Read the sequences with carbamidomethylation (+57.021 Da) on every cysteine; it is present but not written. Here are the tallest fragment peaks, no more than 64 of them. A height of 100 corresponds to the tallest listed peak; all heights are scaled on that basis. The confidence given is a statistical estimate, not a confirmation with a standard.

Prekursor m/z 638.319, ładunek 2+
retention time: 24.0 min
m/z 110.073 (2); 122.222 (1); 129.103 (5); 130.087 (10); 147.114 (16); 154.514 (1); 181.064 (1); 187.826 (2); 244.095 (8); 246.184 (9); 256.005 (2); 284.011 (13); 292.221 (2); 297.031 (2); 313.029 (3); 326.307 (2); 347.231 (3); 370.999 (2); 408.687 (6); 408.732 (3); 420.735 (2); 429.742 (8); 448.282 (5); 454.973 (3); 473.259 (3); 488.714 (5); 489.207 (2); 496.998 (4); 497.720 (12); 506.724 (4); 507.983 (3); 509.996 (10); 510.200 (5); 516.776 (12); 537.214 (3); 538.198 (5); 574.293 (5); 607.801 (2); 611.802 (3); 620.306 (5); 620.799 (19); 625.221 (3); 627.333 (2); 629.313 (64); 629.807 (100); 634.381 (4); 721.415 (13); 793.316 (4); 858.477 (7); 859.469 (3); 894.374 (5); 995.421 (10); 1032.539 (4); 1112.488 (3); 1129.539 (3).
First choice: QDSSHSSVTTVK, probability 0.99
Modified residues: none | Elemental formula: C51H86N16O22
Assignments:
* 147.114 = y1
* 246.184 = y2
* 347.231 = y3
* 448.282 = y4
* 634.381 = y6
* 721.415 = y7
* 858.477 = y8
* 429.742 = y8^2+
* 473.259 = y9^2+
* 1032.539 = y10
* 516.776 = y10^2+
* 574.293 = y11^2+
* 244.095 = b2
* 1129.539 = b11
* 129.103 = y1-18
* 130.087 = y1-17
* 420.735 = y8-18^2+
* 537.214 = b5-18
* 538.198 = b5-17
* 625.221 = b6-17
* 506.724 = b10-18^2+
* 1112.488 = b11-17
* 629.313 = precursor-18^2+
* 629.807 = precursor-17^2+
* 110.073 = immonium H

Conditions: The sample originates from Homo sapiens. The spectra were recorded with HCD fragmentation.